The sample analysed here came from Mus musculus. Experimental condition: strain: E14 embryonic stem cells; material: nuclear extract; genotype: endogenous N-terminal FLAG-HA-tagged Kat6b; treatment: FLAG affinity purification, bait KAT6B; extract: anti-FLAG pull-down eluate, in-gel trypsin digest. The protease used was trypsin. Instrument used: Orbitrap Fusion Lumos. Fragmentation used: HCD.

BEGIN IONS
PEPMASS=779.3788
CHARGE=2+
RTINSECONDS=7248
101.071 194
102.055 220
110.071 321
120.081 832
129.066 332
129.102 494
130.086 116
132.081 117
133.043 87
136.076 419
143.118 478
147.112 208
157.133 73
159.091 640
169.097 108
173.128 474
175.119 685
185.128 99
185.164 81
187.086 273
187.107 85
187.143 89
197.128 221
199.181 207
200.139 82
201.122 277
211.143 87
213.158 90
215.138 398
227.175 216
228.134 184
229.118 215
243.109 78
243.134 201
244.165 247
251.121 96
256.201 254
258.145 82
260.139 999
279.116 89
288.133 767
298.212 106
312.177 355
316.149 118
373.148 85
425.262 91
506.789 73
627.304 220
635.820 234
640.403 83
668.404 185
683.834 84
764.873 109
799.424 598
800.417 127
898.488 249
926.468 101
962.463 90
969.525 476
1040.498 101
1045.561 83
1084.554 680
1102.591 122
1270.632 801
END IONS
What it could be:
1. TWWDAVC(cam)TLIHR | 0.90
Mods: carbamidomethylation on C7; Chemical formula: C71H104N20O18S; Calculated monoisotopic mass: 1556.7558 Da; Explained intensity: 51%; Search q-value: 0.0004; Protein: E3 SUMO-protein ligase RanBP2 (Ranbp2, Q9ERU9); Protein positions: 530-541; Precursor neutral mass: 1556.743 Da
Interpreted peaks: imm H = 110.071; imm C(cam) = 133.043; imm W = 159.091; y1 = 175.119; int TL-28 = 187.143; int TL-18 = 197.128; int LI-28 = 199.181; int TL = 215.138; int LI = 227.175; a2 = 260.139; b2 = 288.133; y2 = 312.177; int WDA = 373.148; y3 = 425.262; y10-17(2+) = 627.304; y10(2+) = 635.820; y6 = 799.424; y7 = 898.488; y8 = 969.525; y9 = 1084.554; y10 = 1270.632